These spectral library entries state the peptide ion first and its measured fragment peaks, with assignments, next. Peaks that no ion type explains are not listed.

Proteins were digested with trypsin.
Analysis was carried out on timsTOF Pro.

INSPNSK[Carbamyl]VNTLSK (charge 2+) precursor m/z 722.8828
565.8053;100 <y10²⁺>
609.3217;50 <y11²⁺>
315.1638;48 <b3>
661.3781;34 <y6>
562.3124;34 <y5>
714.3763;29 <parent-NH3²⁺>
600.8056;26 <y11-NH3²⁺>
919.5094;24 <y8>
600.3107;15 <y11-H2O²⁺>
1033.5455;12 <y9>
211.1055;11 <b2-NH3>
832.4760;11 <y7>
883.4595;11 <b8>
596.2623;10 <b6-NH3>
1130.6099;9 <y10>
713.8749;9 <parent-H2O²⁺>
613.2854;9 <b6>
657.8364;9 <y12-NH3²⁺>
556.8005;8 <y10-H2O²⁺>
508.2415;8 <b5-H2O>
569.2988;7 <int(PNSK[Carbamyl]V)>
Confidence: 90%

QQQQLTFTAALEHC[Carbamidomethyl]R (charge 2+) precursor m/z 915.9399
906.9399;100 <parent-H2O²⁺>
1205.5555;39 <y10>
714.3257;37 <y5>
785.3597;28 <y6>
727.3618;26 <b6>
496.2113;26 <b4-NH3>
958.4418;19 <b8-NH3>
1104.5071;16 <y9>
957.4531;15 <y8>
1046.5177;14 <b9>
856.4078;13 <y7>
385.1811;12 <b3>
495.2321;11 <b4-H2O>
472.2085;10 <y3>
601.2530;10 <y4>
367.1694;9 <b3-H2O>
839.3910;8 <y7-NH3>
609.3099;8 <b5-NH3>
Confidence: 99%

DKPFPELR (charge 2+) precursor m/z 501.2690
758.4092;100 <y6>
514.2925;60 <y4>
661.3555;20 <y5>
497.2617;15 <y4-NH3>
741.3812;12 <y6-NH3>
288.2011;8 <y2>
340.1812;3 <int(PEL)>
714.3353;3 <b6>
Confidence: 95%

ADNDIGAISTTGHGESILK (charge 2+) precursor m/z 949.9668
416.1375;100 <b4>
640.2468;96 <b7-NH3>
941.4631;87 <parent-NH3²⁺>
1370.7186;81 <y14>
1129.5680;75 <y11>
460.3082;49 <y4>
586.2363;45 <b6>
940.9608;41 <parent-H2O²⁺>
1042.5433;34 <y10>
657.2783;27 <b7>
1242.6638;25 <y12>
856.9514;23 <y17²⁺>
742.4031;23 <y15²⁺>
941.5120;23 <y9>
868.4113;23 <b18-NH3²⁺>
711.2987;20 <b15-H2O²⁺>
529.2151;19 <b5>
511.2090;19 <b5-H2O>
646.3697;17 <y6>
589.3513;14 <y5>
398.1328;13 <b4-H2O>
783.4324;13 <y7>
639.2598;13 <b7-H2O>
753.3350;11 <b8-NH3>
Confidence: 99%